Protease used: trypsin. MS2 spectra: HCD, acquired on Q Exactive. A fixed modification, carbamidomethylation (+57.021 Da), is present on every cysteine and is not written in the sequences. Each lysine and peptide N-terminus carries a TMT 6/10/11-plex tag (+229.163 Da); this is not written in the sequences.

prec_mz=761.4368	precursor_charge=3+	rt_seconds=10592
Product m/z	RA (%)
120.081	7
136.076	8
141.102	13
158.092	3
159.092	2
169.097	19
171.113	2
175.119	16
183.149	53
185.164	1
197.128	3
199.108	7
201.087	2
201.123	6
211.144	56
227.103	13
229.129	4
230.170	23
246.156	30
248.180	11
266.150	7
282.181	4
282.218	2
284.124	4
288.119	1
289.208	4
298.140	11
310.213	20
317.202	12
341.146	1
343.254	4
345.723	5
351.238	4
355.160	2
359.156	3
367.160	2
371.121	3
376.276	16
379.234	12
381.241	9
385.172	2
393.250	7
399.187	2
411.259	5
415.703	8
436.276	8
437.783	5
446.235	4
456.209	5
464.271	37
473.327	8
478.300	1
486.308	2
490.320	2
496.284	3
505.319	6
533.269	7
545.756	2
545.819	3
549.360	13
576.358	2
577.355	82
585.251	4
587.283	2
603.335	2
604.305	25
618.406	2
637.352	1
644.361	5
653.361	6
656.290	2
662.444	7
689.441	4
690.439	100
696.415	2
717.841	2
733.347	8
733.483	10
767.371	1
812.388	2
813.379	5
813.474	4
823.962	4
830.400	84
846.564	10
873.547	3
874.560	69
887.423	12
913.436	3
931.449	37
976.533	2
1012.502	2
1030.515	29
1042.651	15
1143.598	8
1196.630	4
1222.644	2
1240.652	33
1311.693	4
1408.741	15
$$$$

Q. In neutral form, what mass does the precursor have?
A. Evaluating 3 × (m/z − 1.00728) gives 2281.289 Da.

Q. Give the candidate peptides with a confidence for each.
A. SFLLALPAPLVTPEASAEAR
Confidence: 99%

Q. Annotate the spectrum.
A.
120.081,Imm-F
141.102,internal-PA-CO
158.092,y1-NH3+
169.097,internal-PA
171.113,internal-TP-CO
175.119,y1+
183.149,internal-LP-CO
199.108,internal-TP
201.087,internal-EA
201.123,internal-VT
211.144,internal-LP
227.103,internal-PE
229.129,y2-NH3+
230.170,intact tag
246.156,y2+
266.150,internal-PAP
282.181,internal-ALP
288.119,internal-EAS
289.208,a1+
298.140,internal-PEA
310.213,internal-PLV
317.202,b1+
359.156,internal-EASA
379.234,internal-LPAP
385.172,internal-PEAS
399.187,internal-TPEA
411.259,internal-PLVT
415.703,y8++
436.276,a2+
446.235,y4+
456.209,internal-PEASA
464.271,b2+
478.300,internal-PAPLV
533.269,y5+
549.360,a3+
577.355,b3+
585.251,internal-PEASAE
587.283,y6-NH3+
604.305,y6+
637.352,internal-PLVTPE
662.444,a4+
690.439,b4+
733.347,y7+
812.388,y8-H2O+
813.379,y8-NH3+
830.400,y8+
846.564,a6+
874.560,b6+
913.436,y9-H2O+
931.449,y9+
1012.502,y10-H2O+
1030.515,y10+
1042.651,b8+
1143.598,y11+
1222.644,y12-H2O+
1240.652,y12+
1311.693,y13+
1408.741,y14+

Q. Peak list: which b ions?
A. b1, b2, b3, b4, b6 and b8.